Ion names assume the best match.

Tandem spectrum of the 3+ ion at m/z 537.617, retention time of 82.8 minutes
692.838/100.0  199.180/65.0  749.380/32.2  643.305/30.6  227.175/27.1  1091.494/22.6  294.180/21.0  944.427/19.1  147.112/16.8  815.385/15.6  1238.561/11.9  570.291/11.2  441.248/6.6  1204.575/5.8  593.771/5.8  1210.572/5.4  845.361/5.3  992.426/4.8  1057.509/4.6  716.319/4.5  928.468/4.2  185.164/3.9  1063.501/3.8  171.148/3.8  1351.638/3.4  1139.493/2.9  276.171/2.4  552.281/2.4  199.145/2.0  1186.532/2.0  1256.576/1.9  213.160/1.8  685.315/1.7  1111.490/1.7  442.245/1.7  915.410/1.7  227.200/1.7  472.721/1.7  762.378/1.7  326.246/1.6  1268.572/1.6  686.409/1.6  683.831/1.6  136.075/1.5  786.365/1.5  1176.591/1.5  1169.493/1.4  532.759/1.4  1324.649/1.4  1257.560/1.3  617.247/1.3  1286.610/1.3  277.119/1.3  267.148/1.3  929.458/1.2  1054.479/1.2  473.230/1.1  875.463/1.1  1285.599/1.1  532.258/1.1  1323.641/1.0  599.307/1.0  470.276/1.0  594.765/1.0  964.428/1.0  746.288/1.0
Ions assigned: y1 (147.112); y2 (294.180); y3 (441.248); y4 (570.291); y5 (685.315); y6 (786.365); y7 (915.410); y9 (1186.532); y9++ (593.771); y10 (1285.599); y10++ (643.305); y11++ (692.838); y12++ (749.380); b2 (227.175); b3 (326.246); y2-H2O (276.171); y4-H2O (552.281); y8-NH3 (1054.479); y10-NH3 (1268.572); y11-H2O++ (683.831); a2 (199.180); int VV-CO (171.148); int LV-CO (185.164); int VV (199.145); int LV (213.160); int EF (277.119); y10 isotope (1286.610)
Assignment: LLVVDRETDEFFK (prob. 99%)
PTMs: none
Bond coverage: 11 of 12
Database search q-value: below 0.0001
Protein: Na(+)/H(+) exchange regulatory cofactor NHE-RF1 (NHERF1, O14745)
Taxon: Homo sapiens
Observed mass: 1609.829 Da
Residues the ladder does not order: D5-R6

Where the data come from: The sample was obtained from Homo sapiens. Sample conditions: material: retinal pigment epithelium, organelle-enriched fraction; clinical group: early AMD (Minnesota Grading System stage 2). Digestion protease: trypsin. The instrument was Orbitrap Fusion Lumos.